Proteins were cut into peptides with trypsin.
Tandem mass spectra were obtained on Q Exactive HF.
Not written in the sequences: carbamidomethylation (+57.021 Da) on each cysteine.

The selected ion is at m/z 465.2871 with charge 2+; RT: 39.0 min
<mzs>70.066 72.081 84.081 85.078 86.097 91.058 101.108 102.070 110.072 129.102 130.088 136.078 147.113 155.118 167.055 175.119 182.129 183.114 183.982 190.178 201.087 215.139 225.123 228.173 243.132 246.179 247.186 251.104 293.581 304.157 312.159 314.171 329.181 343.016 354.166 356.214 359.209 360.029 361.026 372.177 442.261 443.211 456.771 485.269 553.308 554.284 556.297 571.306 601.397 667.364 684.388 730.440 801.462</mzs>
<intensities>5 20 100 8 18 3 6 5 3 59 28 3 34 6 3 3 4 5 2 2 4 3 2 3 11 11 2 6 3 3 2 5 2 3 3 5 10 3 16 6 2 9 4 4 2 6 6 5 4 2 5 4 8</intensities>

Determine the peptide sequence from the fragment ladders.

Converting the precursor at m/z 465.2871 (2+) to neutral mass gives 928.560 Da.

For the y series, read from the C-terminus and start from water plus a proton (19.018):
y1 147.113: +128.095 = K
y2 246.179: +99.066 = V
y 601.397: +355.218 = an unresolved gap
y 730.440: +129.043 = E
y 801.462: +71.022 = A
Beyond the last y ion, up to the whole peptide (MH+): 128.10 = K

b ladder, starting at 1.007 for a proton, read from the N-terminus:
b 329.181: +328.174 = an unresolved gap
b 442.261: +113.080 = L/I
b 571.306: +129.045 = E
b 684.388: +113.082 = L/I
Difference between MH+ less water and the last b ion: 227.17 = a gap that fits K + V (order open)

The peptide that matches is KAELELVK, with a calculated mass of 928.559 Da. The steps do not tell L from I, so the letters chosen there are not shown by the ladders.

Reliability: 99%
Peak identities:
ion	m/z
V immonium	72.081
K-NH3 immonium	84.081
L/I immonium	86.097
a1	101.108
y1-H2O	129.102
y1-NH3	130.088
y1	147.113
b2-H2O	182.129
b2-NH3	183.114
y2	246.179
b3-NH3	312.159
int AEL	314.171
b3	329.181
int ELE-H2O	354.166
int LEL	356.214
int ELE	372.177
b4	442.261
int AELE	443.211
precursor-NH3^2	456.771
b5-H2O	553.308
b5-NH3	554.284
b5	571.306
y5	601.397
b6-NH3	667.364
b6	684.388
y6	730.440
y7	801.462